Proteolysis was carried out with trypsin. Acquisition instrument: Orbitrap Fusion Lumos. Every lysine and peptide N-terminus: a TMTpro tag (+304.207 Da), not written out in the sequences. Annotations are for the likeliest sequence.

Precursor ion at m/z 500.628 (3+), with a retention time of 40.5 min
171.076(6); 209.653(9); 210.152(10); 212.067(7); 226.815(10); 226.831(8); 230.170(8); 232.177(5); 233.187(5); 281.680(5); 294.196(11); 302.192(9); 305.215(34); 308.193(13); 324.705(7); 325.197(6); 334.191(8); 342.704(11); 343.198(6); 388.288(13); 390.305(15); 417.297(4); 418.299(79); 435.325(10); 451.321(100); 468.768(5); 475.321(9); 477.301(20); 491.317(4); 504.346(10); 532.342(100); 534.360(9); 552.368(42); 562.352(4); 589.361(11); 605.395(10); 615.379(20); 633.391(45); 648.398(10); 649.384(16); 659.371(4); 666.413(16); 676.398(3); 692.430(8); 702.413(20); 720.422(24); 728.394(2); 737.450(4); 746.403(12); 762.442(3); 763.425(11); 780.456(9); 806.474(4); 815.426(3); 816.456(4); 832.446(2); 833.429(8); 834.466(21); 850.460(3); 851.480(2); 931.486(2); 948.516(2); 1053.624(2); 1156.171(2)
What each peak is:
451.321	y1
552.368	y2
666.413	y3
780.456	y4
418.299	b1
532.342	b2
633.391	b3
720.422	b4
834.466	b5
948.516	b6
534.360	y2-18
648.398	y3-18
649.384	y3-17
324.705	y3-18^2
325.197	y3-17^2
762.442	y4-18
763.425	y4-17
850.460	y5-17
615.379	b3-18
702.413	b4-18
816.456	b5-18
931.486	b6-17
390.305	a1
504.346	a2
605.395	a3
692.430	a4
806.474	a5
305.215	whole tag
Ranking:
1) LNTSNNTK | 0.99
Explained intensity: 71%
Residues whose order the peaks leave open: none